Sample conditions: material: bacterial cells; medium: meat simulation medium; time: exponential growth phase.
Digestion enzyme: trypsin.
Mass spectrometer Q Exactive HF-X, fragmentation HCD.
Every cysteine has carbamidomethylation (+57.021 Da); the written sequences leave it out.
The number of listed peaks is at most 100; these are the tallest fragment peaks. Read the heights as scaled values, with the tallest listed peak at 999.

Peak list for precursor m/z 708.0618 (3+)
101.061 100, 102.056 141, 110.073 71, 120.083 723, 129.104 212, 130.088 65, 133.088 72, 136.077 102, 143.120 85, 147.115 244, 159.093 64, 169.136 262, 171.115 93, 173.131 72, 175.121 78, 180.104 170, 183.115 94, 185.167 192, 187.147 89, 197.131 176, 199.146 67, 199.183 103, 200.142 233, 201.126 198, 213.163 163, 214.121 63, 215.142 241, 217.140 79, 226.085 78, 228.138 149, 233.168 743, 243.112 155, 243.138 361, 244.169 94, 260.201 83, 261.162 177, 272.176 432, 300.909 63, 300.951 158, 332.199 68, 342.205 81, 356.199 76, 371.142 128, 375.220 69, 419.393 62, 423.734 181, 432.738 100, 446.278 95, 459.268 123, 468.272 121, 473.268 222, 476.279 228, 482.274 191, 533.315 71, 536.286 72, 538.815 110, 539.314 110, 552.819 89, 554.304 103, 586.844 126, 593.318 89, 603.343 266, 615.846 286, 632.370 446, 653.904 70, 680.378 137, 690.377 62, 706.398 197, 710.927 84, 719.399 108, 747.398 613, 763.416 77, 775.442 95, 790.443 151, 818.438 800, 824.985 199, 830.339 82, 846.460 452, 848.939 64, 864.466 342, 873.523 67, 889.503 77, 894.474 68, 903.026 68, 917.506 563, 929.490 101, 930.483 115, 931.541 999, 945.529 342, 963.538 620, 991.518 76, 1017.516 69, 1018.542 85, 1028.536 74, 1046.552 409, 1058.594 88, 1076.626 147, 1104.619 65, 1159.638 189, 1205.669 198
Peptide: VLGHEGIGTVIEVADGVTS(+27.99)LK
How sure: medium
Alternatives: VLGHEGIGTVIEVADGVT(+27.99)SLK [very low]
The fragments leave the site open.
Assigned peaks under the best match:
ion	m/z
y1	147.115
y2	260.201
y4	476.279
y6	632.370
y7	747.398
y8	818.438
y9	917.506
y10	1046.552
y11	1159.638
y13 2+	680.378
b2	213.163
b5	536.286
b6	593.318
b7	706.398
b8	763.416
b9	864.466
b9 2+	432.738
b10	963.538
b10 2+	482.274
b11	1076.626
b11 2+	538.815
b12	1205.669
b12 2+	603.343
y1-H2O	129.104
y1-NH3	130.088
y10-H2O	1028.536
b9-H2O	846.460
b9-H2O 2+	423.734
b10-H2O	945.529
b10-H2O 2+	473.268
a2	185.167
internal-LG-CO	143.120
internal-LG	171.115
internal-TV-CO	173.131
internal-TV-H2O	183.115
internal-TV	201.126
internal-IE-CO	215.142
internal-GIG	228.138
internal-IE	243.138
internal-VIE	342.205
immonium E	102.056
immonium H	110.073
b11 2+ 13C	539.314